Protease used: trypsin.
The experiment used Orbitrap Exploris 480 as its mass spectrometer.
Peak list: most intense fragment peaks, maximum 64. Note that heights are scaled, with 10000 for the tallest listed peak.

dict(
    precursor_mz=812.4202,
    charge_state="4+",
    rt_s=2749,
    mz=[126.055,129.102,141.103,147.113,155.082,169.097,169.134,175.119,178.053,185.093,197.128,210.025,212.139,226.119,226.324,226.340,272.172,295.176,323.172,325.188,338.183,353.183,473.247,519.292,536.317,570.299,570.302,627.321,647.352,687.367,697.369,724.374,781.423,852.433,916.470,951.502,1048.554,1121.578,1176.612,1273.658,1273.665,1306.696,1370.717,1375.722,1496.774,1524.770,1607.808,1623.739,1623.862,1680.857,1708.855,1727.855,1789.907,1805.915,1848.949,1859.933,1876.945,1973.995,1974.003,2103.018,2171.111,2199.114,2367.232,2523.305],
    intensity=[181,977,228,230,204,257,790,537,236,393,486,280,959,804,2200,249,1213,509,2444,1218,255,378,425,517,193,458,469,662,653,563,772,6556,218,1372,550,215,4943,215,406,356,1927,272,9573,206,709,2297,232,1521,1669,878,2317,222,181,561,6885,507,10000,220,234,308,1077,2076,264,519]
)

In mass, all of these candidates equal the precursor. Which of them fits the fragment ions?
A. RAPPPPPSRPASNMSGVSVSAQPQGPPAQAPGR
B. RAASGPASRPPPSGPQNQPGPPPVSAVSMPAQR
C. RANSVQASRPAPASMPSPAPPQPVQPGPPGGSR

Candidate C. Matched fragment ions of the b and y series: 2 for A, 5 for B and 20 for C.

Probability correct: 0.99
Interpreted peaks:
y1+: 175.119
y5+: 473.247
y6+: 570.299
y7+: 627.321
y8+: 724.374
y9+: 852.433
y10+: 951.502
y11+: 1048.554
y12+: 1176.612
y13+: 1273.665
y14+: 1370.717
b13+: 1306.696
b14++: 697.369
b15+: 1524.770
b17+: 1708.855
b18+: 1805.915
b19+: 1876.945
b20+: 1973.995
b22+: 2199.114
b25+: 2523.305
b11-NH3+: 1121.578
b14-H2O+: 1375.722
b19-NH3+: 1859.933
a15+: 1496.774
a17+: 1680.857
a19+: 1848.949
a22+: 2171.111
internal PA-CO: 141.103
internal PG: 155.082
internal PA: 169.097
internal PV-CO: 169.134
internal PS: 185.093
internal PV: 197.128
internal PQ: 226.119
internal PPQ: 323.172
internal QPV: 325.188
internal PSPA: 353.183
internal PPQPV: 519.292
internal PPQPVQ: 647.352